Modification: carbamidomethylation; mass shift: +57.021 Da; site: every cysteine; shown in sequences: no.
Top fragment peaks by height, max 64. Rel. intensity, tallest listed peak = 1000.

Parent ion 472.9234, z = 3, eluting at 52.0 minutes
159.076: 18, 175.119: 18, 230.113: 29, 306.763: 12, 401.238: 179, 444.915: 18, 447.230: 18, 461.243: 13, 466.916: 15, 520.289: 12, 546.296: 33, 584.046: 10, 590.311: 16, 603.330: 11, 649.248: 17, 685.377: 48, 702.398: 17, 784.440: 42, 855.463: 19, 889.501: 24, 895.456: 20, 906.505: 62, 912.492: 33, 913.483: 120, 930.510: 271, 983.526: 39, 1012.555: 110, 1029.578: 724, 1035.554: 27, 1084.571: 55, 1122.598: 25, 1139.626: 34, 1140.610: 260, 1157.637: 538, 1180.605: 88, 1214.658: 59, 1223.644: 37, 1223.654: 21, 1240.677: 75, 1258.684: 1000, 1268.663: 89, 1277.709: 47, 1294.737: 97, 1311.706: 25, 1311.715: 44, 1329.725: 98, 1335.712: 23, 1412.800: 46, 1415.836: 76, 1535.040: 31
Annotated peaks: 175.119 (y1); 447.230 (y4); 546.296 (y5); 702.398 (y6); 401.238 (y7²⁺); 930.510 (y8); 1029.578 (y9); 1157.637 (y10); 1258.684 (y11); 1329.725 (y12); 159.076 (b2); 1084.571 (b10); 685.377 (y6-NH3); 784.440 (y7-NH3); 912.492 (y8-H2O); 913.483 (y8-NH3); 1012.555 (y9-NH3); 1139.626 (y10-H2O); 1140.610 (y10-NH3); 1240.677 (y11-H2O); 1311.715 (y12-H2O); 466.916 (precursor-H2O³⁺); 230.113 (int TQ)
Top hit: SATQVEVRVNSAR (99%)
Modified residues: none
Error: +0.2 ppm
Intensity explained: 80%
Bonds covered: 11 of 12
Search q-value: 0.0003
Protein match: Uncharacterized protein (LOC112278633, A0A2K1I9Q9)
Organism: Physcomitrium patens
Residues the ladder does not order: S11-A12

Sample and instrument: Material from Physcomitrium patens was analysed. Digestion enzyme: trypsin. MS instrument: LTQ Orbitrap Velos.